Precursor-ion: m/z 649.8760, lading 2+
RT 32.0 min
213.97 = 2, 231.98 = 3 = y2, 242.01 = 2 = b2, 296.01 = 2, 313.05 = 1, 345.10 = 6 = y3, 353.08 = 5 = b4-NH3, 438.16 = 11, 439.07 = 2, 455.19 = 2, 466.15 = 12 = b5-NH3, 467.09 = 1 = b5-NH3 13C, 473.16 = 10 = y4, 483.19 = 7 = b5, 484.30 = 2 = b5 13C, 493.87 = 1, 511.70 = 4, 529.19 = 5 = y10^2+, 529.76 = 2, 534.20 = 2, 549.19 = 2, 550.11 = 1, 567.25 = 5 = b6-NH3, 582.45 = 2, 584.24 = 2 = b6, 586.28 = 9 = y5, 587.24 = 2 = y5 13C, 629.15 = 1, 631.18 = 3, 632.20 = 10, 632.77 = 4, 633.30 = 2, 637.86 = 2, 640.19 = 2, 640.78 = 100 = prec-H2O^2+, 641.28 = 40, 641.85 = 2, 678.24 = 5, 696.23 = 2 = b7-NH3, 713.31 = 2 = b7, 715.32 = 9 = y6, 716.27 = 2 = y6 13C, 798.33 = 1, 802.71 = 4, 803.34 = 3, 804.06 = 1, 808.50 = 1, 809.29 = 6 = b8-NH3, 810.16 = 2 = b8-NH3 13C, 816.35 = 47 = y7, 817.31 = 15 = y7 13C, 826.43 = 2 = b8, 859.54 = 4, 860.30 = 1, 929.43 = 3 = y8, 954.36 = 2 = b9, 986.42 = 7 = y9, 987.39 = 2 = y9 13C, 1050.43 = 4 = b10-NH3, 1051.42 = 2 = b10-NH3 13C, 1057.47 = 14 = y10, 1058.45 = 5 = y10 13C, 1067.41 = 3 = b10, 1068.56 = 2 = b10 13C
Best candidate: QIAGITEIQLGR
ID confidence: 0.99
Mods: none
Chemical formula: C56H99N17O18
Mass error: +1.6 ppm
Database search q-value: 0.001
Neutral mass: 1297.737 Da

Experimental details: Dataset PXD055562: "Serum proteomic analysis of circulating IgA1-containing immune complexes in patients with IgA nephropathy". Recorded for this sample: organism: Homo sapiens; material: blood serum; extract: polymeric IgA1 fraction. Protease used: trypsin. Analysis was carried out on LTQ Orbitrap Velos. Fragment tolerance: 0.5 m/z.